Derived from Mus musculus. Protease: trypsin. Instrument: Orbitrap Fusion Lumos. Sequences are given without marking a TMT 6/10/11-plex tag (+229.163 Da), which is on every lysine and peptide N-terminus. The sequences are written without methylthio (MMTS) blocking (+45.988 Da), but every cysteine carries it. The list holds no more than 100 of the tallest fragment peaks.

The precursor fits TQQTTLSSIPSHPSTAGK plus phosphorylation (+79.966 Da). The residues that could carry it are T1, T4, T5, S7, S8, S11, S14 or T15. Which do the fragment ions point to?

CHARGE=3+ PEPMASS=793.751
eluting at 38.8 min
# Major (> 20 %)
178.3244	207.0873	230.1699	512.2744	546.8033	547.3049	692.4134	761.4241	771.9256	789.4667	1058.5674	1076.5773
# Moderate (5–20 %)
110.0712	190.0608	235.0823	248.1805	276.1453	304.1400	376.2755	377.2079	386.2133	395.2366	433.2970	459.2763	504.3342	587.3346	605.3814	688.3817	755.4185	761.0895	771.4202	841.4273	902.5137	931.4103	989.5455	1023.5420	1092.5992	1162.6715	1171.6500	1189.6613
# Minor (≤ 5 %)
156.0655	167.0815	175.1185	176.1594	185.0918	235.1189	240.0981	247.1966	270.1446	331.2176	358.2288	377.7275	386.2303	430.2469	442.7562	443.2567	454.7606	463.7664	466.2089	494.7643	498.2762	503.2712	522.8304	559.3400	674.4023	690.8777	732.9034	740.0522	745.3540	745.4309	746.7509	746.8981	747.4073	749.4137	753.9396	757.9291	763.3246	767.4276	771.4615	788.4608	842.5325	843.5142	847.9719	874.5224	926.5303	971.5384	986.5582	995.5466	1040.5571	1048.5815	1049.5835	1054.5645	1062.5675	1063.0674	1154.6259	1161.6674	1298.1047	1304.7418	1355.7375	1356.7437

The modification is placed on S11, which gives TQQTTLSSIPS(+79.97)HPSTAGK. The modification must be on S11, not on S8, to fit b8 at 1076.5773 and b9 at 1189.6613. The assignment to S11 agrees with y6²⁺ at 395.2366, y5 at 692.4134 and y6 at 789.4667, while the assignment to S14 does not. The assignment to S11 agrees with b7 at 989.5455, b8 at 1076.5773 and b9 at 1189.6613, while the assignment to S7 does not.

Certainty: 99%
Fragment annotation: 110.0712 [imm(H)]; 167.0815 [int PS-H2O]; 185.0918 [int PS]; 230.1699 [tag ion]; 235.1189 [int HP]; 331.2176 [b1]; 376.2755 [y1]; 386.2303 [y6-H2O²⁺]; 395.2366 [y6²⁺]; 433.2970 [y2]; 454.7606 [y7-H2O²⁺]; 459.2763 [b2]; 463.7664 [y7²⁺]; 498.2762 [y8-H3PO4²⁺]; 504.3342 [y3]; 546.8033 [y9-H3PO4²⁺]; 547.3049 [y9-H3PO4²⁺+i]; 559.3400 [a3]; 587.3346 [b3]; 605.3814 [y4]; 674.4023 [y5-H2O]; 688.3817 [b4]; 692.4134 [y5]; 746.8981 [b12-H3PO4²⁺]; 761.0895 [prec-H3PO4³⁺]; 771.4202 [b5-H2O]; 771.4615 [y6-H2O]; 789.4667 [y6]; 847.9719 [y15-H3PO4²⁺]; 874.5224 [a6]; 902.5137 [b6]; 926.5303 [y7]; 971.5384 [b7-H2O]; 989.5455 [b7]; 995.5466 [y8-H3PO4]; 1048.5815 [a8]; 1049.5835 [a8+i]; 1058.5674 [b8-H2O]; 1076.5773 [b8]; 1092.5992 [y9-H3PO4]; 1161.6674 [a9]; 1162.6715 [a9+i]; 1171.6500 [b9-H2O]; 1189.6613 [b9]; 1355.7375 [b11-H3PO4]; 1356.7437 [b11-H3PO4+i]